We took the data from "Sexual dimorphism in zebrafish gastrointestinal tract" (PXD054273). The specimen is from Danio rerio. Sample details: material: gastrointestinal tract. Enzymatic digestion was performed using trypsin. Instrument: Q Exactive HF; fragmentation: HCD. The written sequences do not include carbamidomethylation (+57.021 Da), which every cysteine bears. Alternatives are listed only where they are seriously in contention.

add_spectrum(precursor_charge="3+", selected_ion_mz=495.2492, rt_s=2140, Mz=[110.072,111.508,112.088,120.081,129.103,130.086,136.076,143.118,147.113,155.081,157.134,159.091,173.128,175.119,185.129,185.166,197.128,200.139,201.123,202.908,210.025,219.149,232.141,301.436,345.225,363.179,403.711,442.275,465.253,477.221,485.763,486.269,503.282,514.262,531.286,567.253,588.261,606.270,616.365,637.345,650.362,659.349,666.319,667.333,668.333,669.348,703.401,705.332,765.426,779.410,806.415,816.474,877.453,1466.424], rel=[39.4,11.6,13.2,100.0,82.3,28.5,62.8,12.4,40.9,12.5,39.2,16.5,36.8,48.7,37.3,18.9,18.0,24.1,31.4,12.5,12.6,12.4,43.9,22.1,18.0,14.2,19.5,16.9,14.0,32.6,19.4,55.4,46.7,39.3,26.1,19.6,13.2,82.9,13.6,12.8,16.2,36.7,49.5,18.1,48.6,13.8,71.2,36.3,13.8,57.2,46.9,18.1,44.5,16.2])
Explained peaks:
  110.072 immonium H
  112.088 immonium R-NH3
  175.119 y1
  232.141 y2
  363.179 y3
  477.221 y4
  567.253 b6
  588.261 y5-H2O
  606.270 y5
  666.319 b7
  669.348 y12-H2O++
  705.332 y6
  779.410 b8
Suggested sequence: AGSHVDVLVENMGR
Assignment confidence: confident, 99%
PTMs: none
Chemical formula: C61H102N20O21S
Mass error: +0.6 ppm
Bonds covered: 8 of 13
Protein match: Beta-galactosidase (glb1, Q56A50)
Protein positions: 463-476
Protein's organism: Danio rerio
Neutral mass: 1482.726 Da
Apparently also in the isolation window: VKGDNPGISIGDIAK, charge 3, m/z 495.28; its peaks: y1 147.113, y5 503.282, b5 514.262, y6 616.365, b7 668.333, y7 703.401